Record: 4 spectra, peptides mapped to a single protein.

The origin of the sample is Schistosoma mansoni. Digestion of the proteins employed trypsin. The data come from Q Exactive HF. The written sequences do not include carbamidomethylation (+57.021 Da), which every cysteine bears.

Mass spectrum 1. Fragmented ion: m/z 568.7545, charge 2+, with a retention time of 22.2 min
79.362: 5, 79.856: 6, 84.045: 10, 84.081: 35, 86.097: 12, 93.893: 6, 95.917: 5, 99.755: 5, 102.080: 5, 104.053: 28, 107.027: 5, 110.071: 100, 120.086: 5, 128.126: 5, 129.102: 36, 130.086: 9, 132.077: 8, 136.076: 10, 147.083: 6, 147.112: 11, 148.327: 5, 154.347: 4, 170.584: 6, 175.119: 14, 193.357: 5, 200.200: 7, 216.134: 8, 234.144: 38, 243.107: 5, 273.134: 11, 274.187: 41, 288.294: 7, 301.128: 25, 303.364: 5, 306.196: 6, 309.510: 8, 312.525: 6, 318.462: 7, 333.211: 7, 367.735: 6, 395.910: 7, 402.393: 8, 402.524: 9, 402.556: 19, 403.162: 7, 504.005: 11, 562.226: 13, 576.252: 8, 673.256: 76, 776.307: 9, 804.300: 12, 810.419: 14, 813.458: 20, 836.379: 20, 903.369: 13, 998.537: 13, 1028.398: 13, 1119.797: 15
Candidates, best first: {"HYDEQMVSK": 0.99}
Identified fragments:
m/z 147.112: y1
m/z 234.144: y2
m/z 333.211: y3
m/z 836.379: y7
m/z 301.128: b2
m/z 673.256: b5
m/z 804.300: b6
m/z 903.369: b7
m/z 129.102: y1-H2O
m/z 130.086: y1-NH3
m/z 216.134: y2-H2O
m/z 273.134: a2
m/z 84.045: immonium E-H2O
m/z 84.081: immonium K-NH3
m/z 104.053: immonium M
m/z 110.071: immonium H
m/z 136.076: immonium Y

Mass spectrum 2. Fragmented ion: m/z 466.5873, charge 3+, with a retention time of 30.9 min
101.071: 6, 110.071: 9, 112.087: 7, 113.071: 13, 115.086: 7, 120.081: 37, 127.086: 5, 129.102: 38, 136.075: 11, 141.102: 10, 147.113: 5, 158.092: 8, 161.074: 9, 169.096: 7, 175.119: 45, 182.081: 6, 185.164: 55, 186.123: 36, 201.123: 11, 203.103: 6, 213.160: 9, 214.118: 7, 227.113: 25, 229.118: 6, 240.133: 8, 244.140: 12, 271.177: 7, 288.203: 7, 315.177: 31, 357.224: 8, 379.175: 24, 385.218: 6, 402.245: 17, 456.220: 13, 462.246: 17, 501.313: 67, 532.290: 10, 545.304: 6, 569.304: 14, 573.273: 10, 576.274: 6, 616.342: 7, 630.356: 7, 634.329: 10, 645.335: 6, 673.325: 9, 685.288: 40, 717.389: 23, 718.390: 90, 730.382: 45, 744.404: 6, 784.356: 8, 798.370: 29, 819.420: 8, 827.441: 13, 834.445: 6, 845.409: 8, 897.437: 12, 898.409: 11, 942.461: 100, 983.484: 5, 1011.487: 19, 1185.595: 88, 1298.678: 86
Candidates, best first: {"VLSRPDNDVNIR": 0.99}
Identified fragments:
m/z 175.119: y1
m/z 288.203: y2
m/z 402.245: y3
m/z 501.313: y4
m/z 616.342: y5
m/z 730.382: y6
m/z 845.409: y7
m/z 942.461: y8
m/z 1185.595: y10
m/z 1298.678: y11
m/z 213.160: b2
m/z 897.437: b8
m/z 158.092: y1-NH3
m/z 271.177: y2-NH3
m/z 385.218: y3-NH3
m/z 185.164: a2
m/z 186.123: internal VN-CO
m/z 201.123: internal LS
m/z 214.118: internal VN
m/z 244.140: internal SR
m/z 357.224: internal LSR
m/z 456.220: internal SRPD
m/z 112.087: immonium R-NH3

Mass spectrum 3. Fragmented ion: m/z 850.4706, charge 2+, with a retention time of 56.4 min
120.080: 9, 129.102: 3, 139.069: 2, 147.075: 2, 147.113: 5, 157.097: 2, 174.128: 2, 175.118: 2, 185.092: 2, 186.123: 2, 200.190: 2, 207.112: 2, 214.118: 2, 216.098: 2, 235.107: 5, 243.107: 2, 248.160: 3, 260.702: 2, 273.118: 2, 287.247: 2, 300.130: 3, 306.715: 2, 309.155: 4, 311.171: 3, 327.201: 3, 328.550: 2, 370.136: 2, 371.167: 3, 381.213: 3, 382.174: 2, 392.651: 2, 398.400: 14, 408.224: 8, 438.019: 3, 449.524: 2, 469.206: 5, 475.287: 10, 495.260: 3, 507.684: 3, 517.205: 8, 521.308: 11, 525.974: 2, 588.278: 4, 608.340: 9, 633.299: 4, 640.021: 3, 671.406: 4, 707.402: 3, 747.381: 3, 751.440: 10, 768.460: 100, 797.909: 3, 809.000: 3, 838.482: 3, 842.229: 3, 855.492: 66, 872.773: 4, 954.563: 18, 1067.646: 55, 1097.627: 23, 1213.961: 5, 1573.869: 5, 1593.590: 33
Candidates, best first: {"FSGQNVLVSPPVNITK": 0.99}
Identified fragments:
m/z 147.113: y1
m/z 248.160: y2
m/z 475.287: y4
m/z 671.406: y6
m/z 768.460: y7
m/z 855.492: y8
m/z 954.563: y9
m/z 1067.646: y10
m/z 235.107: b2
m/z 633.299: b6
m/z 129.102: y1-H2O
m/z 751.440: y7-NH3
m/z 517.205: b5-NH3
m/z 207.112: a2
m/z 157.097: internal SP-CO
m/z 185.092: internal SP
m/z 186.123: internal NV-CO
m/z 214.118: internal NV
m/z 243.107: internal QN
m/z 273.118: internal SGQ
m/z 300.130: internal GQN
m/z 311.171: internal PVN
m/z 327.201: internal NVL
m/z 381.213: internal VSPP
m/z 408.224: internal PPVN
m/z 521.308: internal PPVNI
m/z 120.080: immonium F

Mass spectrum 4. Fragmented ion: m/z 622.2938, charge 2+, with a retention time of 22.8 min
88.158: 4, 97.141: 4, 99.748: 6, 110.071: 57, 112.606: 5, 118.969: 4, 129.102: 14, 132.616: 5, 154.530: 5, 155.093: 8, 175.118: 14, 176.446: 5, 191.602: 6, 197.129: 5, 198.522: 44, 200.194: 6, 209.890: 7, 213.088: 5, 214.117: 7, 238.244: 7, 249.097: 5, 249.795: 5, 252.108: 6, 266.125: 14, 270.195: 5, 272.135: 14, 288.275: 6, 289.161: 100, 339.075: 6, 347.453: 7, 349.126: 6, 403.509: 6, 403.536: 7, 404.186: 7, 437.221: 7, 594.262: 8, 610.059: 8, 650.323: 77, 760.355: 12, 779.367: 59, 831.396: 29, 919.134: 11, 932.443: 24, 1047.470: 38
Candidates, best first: {"VNNHEFVDNR": 0.99}
Identified fragments:
m/z 175.118: y1
m/z 289.161: y2
m/z 404.186: y3
m/z 650.323: y5
m/z 779.367: y6
m/z 214.117: b2
m/z 594.262: b5
m/z 272.135: y2-NH3
m/z 252.108: internal NH
m/z 110.071: immonium H

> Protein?
Ubiquitin associated protein 2 (A0A5K4F6F3).

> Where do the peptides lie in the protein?
VNNHEFVDNR (14-23), VLSRPDNDVNIR (44-55), FSGQNVLVSPPVNITK (147-162), HYDEQMVSK (438-446).

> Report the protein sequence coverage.
5% coverage, from 47 of 905 residues.